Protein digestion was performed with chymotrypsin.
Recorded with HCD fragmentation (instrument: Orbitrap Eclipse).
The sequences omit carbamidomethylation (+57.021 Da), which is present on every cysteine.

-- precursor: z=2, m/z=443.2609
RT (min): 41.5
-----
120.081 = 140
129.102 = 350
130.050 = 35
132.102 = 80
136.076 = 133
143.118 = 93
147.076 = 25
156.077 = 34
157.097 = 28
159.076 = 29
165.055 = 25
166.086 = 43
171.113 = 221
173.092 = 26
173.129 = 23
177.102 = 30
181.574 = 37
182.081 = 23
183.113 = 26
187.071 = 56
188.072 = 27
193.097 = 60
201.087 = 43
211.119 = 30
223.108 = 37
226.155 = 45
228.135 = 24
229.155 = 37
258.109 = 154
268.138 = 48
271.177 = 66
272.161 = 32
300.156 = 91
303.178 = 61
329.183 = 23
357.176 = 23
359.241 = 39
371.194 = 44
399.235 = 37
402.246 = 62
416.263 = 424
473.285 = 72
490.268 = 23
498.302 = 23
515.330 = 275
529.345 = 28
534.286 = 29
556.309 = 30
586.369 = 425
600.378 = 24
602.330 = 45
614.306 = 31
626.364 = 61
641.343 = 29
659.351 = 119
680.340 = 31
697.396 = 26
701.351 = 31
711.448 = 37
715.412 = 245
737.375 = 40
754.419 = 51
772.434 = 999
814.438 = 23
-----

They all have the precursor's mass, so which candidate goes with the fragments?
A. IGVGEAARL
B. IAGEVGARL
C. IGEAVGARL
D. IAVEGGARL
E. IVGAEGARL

IGEAVGARL, candidate C. b and y ions that find a matching peak: 6 for A, 7 for B, 11 for C, 7 for D and 5 for E.

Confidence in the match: 0.99
Matched peaks:
- int VG-CO, 129.102
- y(1), 132.102
- a(2), 143.118
- int VG, 157.097
- int GE-CO, 159.076
- b(2), 171.113
- int EA-CO, 173.092
- int GE, 187.071
- int EA, 201.087
- int AVG, 228.135
- int GEA, 258.109
- y(2)-NH3, 271.177
- a(3), 272.161
- b(3), 300.156
- int GEAV, 357.176
- y(3), 359.241
- b(4), 371.194
- y(4)-NH3, 399.235
- y(4), 416.263
- y(5)-NH3, 498.302
- y(5), 515.330
- y(6), 586.369
- y(7)-H2O, 697.396
- y(7), 715.412
- b(8), 754.419
- y(8), 772.434